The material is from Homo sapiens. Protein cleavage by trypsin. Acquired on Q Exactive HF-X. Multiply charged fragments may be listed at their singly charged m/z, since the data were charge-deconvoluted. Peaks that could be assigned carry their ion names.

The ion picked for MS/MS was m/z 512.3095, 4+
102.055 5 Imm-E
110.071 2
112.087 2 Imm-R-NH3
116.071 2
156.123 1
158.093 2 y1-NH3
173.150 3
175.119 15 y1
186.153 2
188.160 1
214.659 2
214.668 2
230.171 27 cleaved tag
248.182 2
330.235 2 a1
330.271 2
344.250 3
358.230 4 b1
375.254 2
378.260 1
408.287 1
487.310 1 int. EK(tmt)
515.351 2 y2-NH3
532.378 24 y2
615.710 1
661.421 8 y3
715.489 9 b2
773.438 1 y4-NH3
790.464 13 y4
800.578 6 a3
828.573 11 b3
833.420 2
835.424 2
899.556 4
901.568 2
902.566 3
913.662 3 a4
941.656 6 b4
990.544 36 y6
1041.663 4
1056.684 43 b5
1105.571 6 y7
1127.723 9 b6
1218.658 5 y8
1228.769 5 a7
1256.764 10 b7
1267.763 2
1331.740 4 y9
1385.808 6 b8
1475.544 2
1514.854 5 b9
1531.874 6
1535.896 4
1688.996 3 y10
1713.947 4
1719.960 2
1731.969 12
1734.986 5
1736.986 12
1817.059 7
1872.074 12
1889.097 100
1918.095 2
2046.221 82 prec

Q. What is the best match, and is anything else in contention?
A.
1. (tmt)-QK(tmt)LIDAEEEK(tmt)R - 99%

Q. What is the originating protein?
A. Rab GTPase-activating protein 1 (RABGAP1, Q9Y3P9), residues 893 to 903.

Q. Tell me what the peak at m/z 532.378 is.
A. The peak at m/z 532.378 is the ion y2, which here means the last 2 residues (KR), charge 1+.